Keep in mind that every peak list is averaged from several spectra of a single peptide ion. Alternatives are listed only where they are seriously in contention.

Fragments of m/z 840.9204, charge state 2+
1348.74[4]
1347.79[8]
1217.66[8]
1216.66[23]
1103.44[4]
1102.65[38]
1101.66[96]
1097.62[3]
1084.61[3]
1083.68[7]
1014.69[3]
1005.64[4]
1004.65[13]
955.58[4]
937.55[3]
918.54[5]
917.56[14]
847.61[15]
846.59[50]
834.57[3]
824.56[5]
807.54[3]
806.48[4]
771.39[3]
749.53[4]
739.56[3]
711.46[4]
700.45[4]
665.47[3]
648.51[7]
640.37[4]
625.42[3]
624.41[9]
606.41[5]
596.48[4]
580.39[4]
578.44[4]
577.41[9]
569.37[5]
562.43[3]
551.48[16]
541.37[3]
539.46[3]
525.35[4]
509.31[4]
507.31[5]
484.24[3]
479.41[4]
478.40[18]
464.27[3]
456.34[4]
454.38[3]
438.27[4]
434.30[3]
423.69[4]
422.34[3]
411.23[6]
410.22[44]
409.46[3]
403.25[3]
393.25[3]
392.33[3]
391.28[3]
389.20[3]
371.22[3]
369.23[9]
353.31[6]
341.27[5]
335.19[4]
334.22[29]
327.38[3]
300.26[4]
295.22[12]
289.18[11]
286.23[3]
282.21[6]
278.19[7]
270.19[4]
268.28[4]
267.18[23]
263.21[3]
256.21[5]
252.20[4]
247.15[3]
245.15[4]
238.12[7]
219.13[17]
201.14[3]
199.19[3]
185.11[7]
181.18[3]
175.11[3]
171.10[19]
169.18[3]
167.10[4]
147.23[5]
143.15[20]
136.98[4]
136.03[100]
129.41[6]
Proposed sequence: AVYMDPSAPTAVSLMK
ID confidence: 99%
Not ruled out: none
Modified residues: none | Elemental formula: C74H121N17O23S2 | Monoisotopic mass: 1679.8263 Da | Bond coverage: 14 of 15
What each peak is: 136.03 [imm(Y)], 143.15 [a2], 147.23 [y1], 171.10 [b2], 278.19 [y2], 334.22 [b3], 391.28 [y3], 478.40 [y4], 479.41 [y4 M+1], 551.48 [y11++], 577.41 [y5], 578.44 [y5 M+1], 580.39 [b5], 648.51 [y6], 749.53 [y7], 846.59 [y8], 847.61 [y8 M+1], 917.56 [y9], 918.54 [y9 M+1], 1004.65 [y10], 1005.64 [y10 M+1], 1083.68 [y11-H2O], 1101.66 [y11], 1102.65 [y11 M+1], 1216.66 [y12], 1217.66 [y12 M+1], 1347.79 [y13], 1348.74 [y13 M+1]

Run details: The sample comes from Zea mays. The peptide ions were fragmented by HCD. Fragments were measured at unit resolution, so match them within 0.5 m/z.